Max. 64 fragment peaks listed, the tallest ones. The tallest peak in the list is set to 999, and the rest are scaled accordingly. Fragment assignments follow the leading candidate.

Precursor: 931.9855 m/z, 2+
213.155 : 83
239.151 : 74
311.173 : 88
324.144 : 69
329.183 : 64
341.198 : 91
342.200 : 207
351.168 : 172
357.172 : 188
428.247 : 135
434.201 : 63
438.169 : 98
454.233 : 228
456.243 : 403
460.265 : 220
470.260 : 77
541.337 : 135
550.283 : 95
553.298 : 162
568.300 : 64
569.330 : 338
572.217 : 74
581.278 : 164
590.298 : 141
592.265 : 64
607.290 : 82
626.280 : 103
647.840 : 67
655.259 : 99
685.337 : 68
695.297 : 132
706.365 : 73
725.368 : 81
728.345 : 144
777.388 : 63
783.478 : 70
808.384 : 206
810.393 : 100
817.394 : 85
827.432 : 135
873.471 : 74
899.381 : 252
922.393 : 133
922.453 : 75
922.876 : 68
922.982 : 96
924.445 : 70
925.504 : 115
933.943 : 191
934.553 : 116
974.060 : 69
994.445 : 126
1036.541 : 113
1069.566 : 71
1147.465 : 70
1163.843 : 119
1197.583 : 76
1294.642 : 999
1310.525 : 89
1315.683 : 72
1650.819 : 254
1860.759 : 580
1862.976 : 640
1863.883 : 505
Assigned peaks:
int QDLP 454.233
b4 456.243
y8^2+ 470.260
a5 541.337
int PEELV 568.300
b5 569.330
y5 590.298
y14-NH3^2+ 817.394
precursor-H2O^2+ 922.982
y10 1197.583
y11 1294.642
y14 1650.819
precursor 1862.976
Rank 1: LVQDLPEELVHAGWEK (probable, 90%)
Molecular formula: C85H131N21O26; Error: -0.5 ppm; Explained intensity: 35%; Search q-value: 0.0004; Source protein: mRNA (2'-O-methyladenosine-N(6)-)-methyltransferase (PCIF1, Q9H4Z3); Location: 36-51; Taxon: Homo sapiens; Residues the ladder does not order: L1-V2, Q3-D4, L9-H11, A12-K16

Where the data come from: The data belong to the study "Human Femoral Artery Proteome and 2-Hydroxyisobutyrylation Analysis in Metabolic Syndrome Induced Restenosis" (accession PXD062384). The sample derives from Homo sapiens. Cleaved with trypsin. Mass spectrometer used: timsTOF Pro. Fragments with a clear isotope pattern were recalculated as singly charged ions.